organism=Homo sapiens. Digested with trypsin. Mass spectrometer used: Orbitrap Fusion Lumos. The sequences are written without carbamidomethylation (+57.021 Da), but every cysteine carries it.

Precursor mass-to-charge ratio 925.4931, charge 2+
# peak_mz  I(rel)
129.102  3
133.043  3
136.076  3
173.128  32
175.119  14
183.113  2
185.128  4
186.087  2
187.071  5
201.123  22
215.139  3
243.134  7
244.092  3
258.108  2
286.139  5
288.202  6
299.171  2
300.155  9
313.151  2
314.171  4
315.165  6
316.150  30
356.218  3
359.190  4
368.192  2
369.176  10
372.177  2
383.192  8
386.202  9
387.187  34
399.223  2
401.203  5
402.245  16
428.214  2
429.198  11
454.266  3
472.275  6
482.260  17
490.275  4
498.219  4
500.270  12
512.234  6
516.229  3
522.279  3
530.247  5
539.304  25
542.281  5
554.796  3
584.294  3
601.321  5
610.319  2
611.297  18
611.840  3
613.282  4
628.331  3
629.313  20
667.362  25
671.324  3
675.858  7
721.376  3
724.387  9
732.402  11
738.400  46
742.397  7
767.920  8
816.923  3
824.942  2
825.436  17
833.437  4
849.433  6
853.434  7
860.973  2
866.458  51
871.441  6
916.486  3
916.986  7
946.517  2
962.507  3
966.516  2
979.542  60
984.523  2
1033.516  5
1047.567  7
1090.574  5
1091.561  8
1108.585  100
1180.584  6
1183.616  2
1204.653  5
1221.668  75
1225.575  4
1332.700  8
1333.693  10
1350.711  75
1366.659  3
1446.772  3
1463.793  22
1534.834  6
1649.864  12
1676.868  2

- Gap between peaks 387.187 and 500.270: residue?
  It works out to 113.083, which fits leucine or isoleucine (L/I) (residue mass 113.084).

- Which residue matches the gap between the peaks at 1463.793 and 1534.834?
  They sit 71.041 apart, and that matches alanine (A) (residue mass 71.037).

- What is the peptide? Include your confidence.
  TVN(+0.98)ALEIELQAQHNLR
Confidence: 0.99

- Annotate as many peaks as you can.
  a2 at 173.13 | y1 at 175.12 | b2-H2O at 183.11 | internal AL at 185.13 | internal N(+0.98)A at 187.07 | b2 at 201.12 | internal LE-CO at 215.14 | internal LE at 243.13 | internal VN(+0.98)A at 286.14 | y2 at 288.20 | internal N(+0.98)AL at 300.16 | internal ALE at 314.17 | b3 at 316.15 | internal LEI at 356.22 | a4 at 359.19 | b4-H2O at 369.18 | internal EIE at 372.18 | b4 at 387.19 | internal VN(+0.98)AL at 399.22 | y3 at 402.25 | internal N(+0.98)ALE at 429.20 | a5 at 472.28 | b5-H2O at 482.26 | y8++ at 490.28 | b5 at 500.27 | y4-NH3 at 522.28 | y4 at 539.30 | y9++ at 554.80 | a6 at 601.32 | b6-H2O at 611.30 | b6 at 629.31 | y5 at 667.36 | y11++ at 675.86 | y6-NH3 at 721.38 | b7-H2O at 724.39 | y12++ at 732.40 | y6 at 738.40 | b7 at 742.40 | y13++ at 767.92 | y14-NH3++ at 816.92 | y14++ at 825.44 | y7-NH3 at 849.43 | b8-H2O at 853.43 | y7 at 866.46 | b8 at 871.44 | precursor-H2O++ at 916.49 | precursor-NH3++ at 916.99 | y8-NH3 at 962.51 | b9-H2O at 966.52 | y8 at 979.54 | b9 at 984.52 | y9-H2O at 1090.57 | y9-NH3 at 1091.56 | y9 at 1108.59 | b11 at 1183.62 | y10-NH3 at 1204.65 | y10 at 1221.67 | y11-H2O at 1332.70 | y11-NH3 at 1333.69 | y11 at 1350.71 | y12-NH3 at 1446.77 | y12 at 1463.79 | y13 at 1534.83 | y14 at 1649.86

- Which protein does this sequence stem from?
  Keratin, type I cuticular Ha1 (KRT31, Q15323), residues 278 to 293; number of other genes with the same peptide: 3.

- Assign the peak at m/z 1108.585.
  Peak m/z 1108.585 -> y9: the last 9 residues (ELQAQHNLR), charge 1+.

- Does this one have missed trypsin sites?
  No missed cleavages.

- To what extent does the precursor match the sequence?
  The m/z calculates to 925.4920, so the error is +1.2 ppm.